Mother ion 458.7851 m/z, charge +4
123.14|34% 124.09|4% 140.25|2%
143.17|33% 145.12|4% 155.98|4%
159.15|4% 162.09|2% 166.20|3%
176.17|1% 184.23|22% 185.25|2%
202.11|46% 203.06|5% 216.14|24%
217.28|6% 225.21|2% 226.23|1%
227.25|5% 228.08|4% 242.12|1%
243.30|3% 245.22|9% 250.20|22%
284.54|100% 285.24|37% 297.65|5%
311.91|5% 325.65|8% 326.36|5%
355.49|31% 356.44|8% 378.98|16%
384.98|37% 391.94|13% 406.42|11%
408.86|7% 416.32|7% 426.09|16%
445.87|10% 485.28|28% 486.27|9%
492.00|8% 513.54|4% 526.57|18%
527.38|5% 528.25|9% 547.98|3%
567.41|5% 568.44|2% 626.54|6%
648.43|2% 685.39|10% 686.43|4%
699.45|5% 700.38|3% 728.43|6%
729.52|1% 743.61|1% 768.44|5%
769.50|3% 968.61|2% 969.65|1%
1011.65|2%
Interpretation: unidentified

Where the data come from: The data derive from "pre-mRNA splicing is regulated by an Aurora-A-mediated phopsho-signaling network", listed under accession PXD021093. The sample was sourced from Homo sapiens. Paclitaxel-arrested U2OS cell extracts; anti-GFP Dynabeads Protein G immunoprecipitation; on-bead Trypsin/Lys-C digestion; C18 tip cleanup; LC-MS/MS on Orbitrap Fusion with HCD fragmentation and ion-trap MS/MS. Digested with trypsin. These spectra were measured on Orbitrap Fusion. Fragment masses are of low resolution, good to about 0.5 m/z.